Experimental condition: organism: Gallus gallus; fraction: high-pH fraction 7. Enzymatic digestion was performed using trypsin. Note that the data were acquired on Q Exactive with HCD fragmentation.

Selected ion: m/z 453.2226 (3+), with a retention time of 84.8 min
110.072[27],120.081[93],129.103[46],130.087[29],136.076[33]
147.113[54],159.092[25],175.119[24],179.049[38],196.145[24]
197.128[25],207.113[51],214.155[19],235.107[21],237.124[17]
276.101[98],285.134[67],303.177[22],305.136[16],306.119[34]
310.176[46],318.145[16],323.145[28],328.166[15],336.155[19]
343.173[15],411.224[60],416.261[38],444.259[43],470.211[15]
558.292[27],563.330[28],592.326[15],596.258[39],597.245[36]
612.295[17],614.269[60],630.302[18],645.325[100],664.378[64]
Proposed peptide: (+57.02)-QHFSGVSFTYK
Estimated confidence: 0.50
Other candidates: QH(+57.02)FSGVSFTYK (0.20); something unlisted (0.30)
Fragment annotation for the leading candidate: imm. H (110.072) | imm. F (120.081) | y1-H2O+ (129.103) | y1-NH3+ (130.087) | imm. Y (136.076) | y1+ (147.113) | int(FS-CO) (207.113) | int(FS) (235.107) | int(HF) (285.134) | b2-H2O+ (305.136) | b2-NH3+ (306.119) | y2+ (310.176) | int(SFT-H2O) (318.145) | b2+ (323.145) | int(SFT) (336.155) | y3+ (411.224) | b3+ (470.211) | y4+ (558.292) | b5-H2O+ (596.258) | b5-NH3+ (597.245) | b5+ (614.269) | y5+ (645.325)